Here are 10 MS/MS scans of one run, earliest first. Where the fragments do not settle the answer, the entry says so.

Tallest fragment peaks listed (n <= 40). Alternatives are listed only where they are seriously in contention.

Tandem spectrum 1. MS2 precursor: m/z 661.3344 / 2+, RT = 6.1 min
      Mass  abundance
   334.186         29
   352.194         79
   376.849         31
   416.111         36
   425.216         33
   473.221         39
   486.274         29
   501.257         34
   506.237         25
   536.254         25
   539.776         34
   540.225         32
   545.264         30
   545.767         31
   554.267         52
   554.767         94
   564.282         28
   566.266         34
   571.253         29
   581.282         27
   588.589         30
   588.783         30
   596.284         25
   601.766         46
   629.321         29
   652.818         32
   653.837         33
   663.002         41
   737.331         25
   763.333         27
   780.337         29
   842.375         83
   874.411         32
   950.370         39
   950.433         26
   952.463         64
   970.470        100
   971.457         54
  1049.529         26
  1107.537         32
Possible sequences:
1) TLHPDLGTDKD[-18.0106]K (0.25)
2) something unlisted (0.75)
Neutral mass: 1320.654 Da
Identified fragments: 334.186 b3-H2O; 352.194 b3; 539.776 b10^2; 545.264 y10-H2O^2; 545.767 y10-NH3^2; 554.267 y10^2; 564.282 b5; 652.818 p-NH3^2; 950.433 b9; 952.463 y9-H2O; 970.470 y9; 1107.537 y10

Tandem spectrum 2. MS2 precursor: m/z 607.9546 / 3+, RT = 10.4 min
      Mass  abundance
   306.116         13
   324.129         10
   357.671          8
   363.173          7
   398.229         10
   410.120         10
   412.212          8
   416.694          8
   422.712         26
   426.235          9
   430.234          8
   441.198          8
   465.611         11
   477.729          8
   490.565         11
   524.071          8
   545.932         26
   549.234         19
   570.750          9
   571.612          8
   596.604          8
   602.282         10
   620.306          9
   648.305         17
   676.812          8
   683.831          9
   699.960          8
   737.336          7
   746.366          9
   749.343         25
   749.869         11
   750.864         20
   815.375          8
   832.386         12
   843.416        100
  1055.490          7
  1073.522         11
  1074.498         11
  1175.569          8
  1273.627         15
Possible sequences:
1) GEHPQVTTEPCGPWKR (0.90)
Formula: C79H120N24O24S
Explained intensity: 61%
Neutral mass: 1820.842 Da
Identified fragments: 306.116 b3-H2O; 324.129 b3; 363.173 int(HPQ); 416.694 b8-H2O^2; 477.729 y8-H2O^2; 545.932 y14^3; 549.234 b5; 602.282 p-NH3^3; 620.306 a6; 648.305 b6; 746.366 y6; 749.343 b7; 749.869 y13^2; 815.375 b15-H2O^2; 832.386 b8-H2O; 843.416 y7; 1055.490 y9-H2O; 1073.522 y9; 1273.627 y11

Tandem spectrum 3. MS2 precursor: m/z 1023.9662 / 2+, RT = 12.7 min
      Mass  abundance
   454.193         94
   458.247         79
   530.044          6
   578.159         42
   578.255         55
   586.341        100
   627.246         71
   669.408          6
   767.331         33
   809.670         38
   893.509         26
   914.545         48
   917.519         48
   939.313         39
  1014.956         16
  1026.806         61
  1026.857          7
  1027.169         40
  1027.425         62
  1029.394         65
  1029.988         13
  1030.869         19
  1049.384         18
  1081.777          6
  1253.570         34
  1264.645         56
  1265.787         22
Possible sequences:
1) STMTTTC[+57.0215]QDAGHAVKPWR (0.60)
2) something unlisted (0.40)
Neutral mass: 2045.918 Da
Identified fragments: 458.247 y3; 586.341 y4; 893.509 y7; 1014.956 p-H2O^2; 1264.645 y11

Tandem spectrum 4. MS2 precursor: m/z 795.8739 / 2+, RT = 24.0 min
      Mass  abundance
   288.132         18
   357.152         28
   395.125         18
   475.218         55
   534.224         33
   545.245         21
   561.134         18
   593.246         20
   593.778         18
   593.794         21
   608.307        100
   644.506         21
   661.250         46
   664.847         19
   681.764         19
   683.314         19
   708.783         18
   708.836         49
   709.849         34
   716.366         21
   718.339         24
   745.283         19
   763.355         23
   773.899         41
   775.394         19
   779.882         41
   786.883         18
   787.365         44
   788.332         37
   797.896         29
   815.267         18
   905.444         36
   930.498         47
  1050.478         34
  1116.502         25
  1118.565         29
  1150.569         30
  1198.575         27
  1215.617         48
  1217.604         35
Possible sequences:
1) SSHEGYTQIIANDR (0.50)
2) something unlisted (0.50)
Neutral mass: 1589.733 Da
Identified fragments: 475.218 y4; 661.250 b6; 708.836 b13^2; 786.883 p-H2O^2; 787.365 p-NH3^2; 930.498 y8; 1116.502 b10; 1150.569 y10

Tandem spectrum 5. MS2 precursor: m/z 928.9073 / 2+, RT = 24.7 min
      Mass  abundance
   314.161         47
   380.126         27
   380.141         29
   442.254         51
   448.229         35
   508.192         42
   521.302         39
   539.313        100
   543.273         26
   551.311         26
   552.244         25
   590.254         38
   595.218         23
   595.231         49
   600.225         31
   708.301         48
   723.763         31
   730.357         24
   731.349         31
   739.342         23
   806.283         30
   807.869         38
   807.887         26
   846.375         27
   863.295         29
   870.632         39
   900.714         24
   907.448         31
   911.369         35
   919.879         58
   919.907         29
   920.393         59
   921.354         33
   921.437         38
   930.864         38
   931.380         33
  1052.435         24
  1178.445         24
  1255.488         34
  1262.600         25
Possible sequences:
1) C[+39.9949]VHQSLYM[+15.9949]GNEPPPTK (0.40)
2) something unlisted (0.60)
Neutral mass: 1855.800 Da
Identified fragments: 380.141 b3; 442.254 y4; 508.192 b4; 521.302 y5-H2O; 539.313 y5; 595.231 b5; 708.301 b6; 730.357 y13-H2O^2; 739.342 y13^2; 807.887 y14^2; 919.907 p-H2O^2; 920.393 p-NH3^2; 1262.600 y11

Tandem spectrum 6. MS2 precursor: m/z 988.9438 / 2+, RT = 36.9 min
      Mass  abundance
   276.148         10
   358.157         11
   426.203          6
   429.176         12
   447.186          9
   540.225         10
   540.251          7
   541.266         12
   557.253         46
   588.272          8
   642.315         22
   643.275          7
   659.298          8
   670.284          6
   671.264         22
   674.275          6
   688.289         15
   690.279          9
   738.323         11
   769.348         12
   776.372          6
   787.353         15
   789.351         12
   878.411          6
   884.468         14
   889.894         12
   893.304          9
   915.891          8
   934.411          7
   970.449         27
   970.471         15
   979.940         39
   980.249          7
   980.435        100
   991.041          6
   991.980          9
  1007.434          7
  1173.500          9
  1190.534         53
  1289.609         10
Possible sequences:
1) QAIEDMVGYAQETQHEK (0.90)
Formula: C83H129N23O31S
Explained intensity: 70%
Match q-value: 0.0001
Neutral mass: 1975.873 Da
Peptide ends: one end was not made by the enzyme
Identified fragments: 276.148 y2; 358.157 int(IED); 540.225 b5-NH3; 541.266 y4; 557.253 b5; 642.315 y5; 670.284 b6-H2O; 671.264 b6-NH3; 688.289 b6; 769.348 b7-H2O; 787.353 b7; 915.891 b16^2; 970.449 y8; 979.940 p-H2O^2; 980.435 p-NH3^2; 1007.434 b9; 1173.500 y10-NH3; 1190.534 y10; 1289.609 y11

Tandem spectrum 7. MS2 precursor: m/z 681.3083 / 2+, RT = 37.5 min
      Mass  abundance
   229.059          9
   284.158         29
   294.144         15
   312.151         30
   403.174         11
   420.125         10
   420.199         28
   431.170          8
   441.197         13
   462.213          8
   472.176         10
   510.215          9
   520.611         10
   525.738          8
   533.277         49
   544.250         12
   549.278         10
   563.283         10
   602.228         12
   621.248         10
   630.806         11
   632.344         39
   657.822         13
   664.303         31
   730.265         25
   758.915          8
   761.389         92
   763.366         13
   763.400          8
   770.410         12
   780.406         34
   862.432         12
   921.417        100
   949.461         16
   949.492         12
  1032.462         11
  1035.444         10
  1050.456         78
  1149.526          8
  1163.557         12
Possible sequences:
1) [+26.0157]-EGVEC[+57.0215]EVINMR (0.85)
2) something unlisted (0.15)
Explained intensity: 63%
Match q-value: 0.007
Neutral mass: 1360.602 Da
Identified fragments: 284.158 a3; 294.144 b3-H2O; 312.151 b3; 403.174 y3-NH3; 420.199 y3; 441.197 b4; 525.738 y8^2; 533.277 y4; 632.344 y5; 730.265 b6; 761.389 y6; 921.417 y7; 1032.462 y8-H2O; 1050.456 y8; 1149.526 y9

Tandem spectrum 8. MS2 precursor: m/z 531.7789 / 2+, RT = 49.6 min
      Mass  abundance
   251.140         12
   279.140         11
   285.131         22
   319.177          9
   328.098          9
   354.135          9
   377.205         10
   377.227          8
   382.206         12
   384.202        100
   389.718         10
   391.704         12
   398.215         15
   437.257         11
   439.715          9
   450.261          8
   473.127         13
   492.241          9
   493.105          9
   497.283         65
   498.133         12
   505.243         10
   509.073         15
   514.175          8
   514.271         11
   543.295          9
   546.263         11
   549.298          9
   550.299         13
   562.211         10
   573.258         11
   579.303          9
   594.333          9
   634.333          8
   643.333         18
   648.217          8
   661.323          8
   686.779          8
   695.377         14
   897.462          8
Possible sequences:
1) VFHLPTTTF (0.85)
2) something unlisted (0.15)
Formula: C52H75N11O13
Explained intensity: 35%
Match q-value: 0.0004
Neutral mass: 1061.543 Da
Peptide ends: one end was not made by the enzyme
Identified fragments: 384.202 b3; 389.718 b7-H2O^2; 497.283 b4; 594.333 b5; 695.377 b6

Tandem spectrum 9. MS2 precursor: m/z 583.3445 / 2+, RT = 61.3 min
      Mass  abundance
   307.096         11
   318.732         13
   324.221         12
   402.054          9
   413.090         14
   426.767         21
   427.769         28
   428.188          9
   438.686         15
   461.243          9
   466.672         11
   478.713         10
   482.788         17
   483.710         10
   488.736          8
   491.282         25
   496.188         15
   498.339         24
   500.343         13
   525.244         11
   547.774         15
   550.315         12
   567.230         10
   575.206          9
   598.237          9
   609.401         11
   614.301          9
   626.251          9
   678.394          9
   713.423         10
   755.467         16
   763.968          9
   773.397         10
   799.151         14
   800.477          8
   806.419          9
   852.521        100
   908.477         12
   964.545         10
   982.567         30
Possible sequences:
1) ALEPEKPLLR (0.85)
2) something unlisted (0.15)
Formula: C53H92N14O15
Explained intensity: 34%
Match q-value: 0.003
Neutral mass: 1164.674 Da
Peptide ends: one end was not made by the enzyme
Identified fragments: 426.767 y7^2; 491.282 y8^2; 498.339 y4; 609.401 y5-NH3; 755.467 y6; 852.521 y7; 964.545 y8-NH3

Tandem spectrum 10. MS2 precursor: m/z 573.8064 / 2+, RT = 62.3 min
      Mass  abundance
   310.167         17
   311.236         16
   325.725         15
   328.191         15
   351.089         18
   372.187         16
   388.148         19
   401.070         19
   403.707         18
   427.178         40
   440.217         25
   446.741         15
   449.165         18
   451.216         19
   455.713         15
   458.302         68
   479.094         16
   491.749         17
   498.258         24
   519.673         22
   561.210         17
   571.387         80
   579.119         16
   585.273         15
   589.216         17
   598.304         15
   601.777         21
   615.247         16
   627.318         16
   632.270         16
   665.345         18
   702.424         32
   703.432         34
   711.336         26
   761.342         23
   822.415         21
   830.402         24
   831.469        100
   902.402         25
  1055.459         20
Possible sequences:
1) ESVEMLILGR (0.80)
2) something unlisted (0.20)
Neutral mass: 1145.598 Da
Identified fragments: 427.178 b4-H2O; 458.302 y4; 571.387 y5; 702.424 y6; 831.469 y7

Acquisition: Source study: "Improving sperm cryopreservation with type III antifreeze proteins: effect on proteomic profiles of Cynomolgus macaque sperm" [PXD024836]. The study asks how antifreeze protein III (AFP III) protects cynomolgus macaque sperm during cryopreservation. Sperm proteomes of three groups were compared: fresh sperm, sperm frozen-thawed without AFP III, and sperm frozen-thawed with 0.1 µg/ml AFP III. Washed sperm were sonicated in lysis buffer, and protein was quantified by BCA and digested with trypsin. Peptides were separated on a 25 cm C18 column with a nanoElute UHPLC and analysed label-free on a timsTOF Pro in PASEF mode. Conditions of this sample: organism: Macaca fascicularis; material: sperm. The digestion used trypsin. Instrument: timsTOF Pro.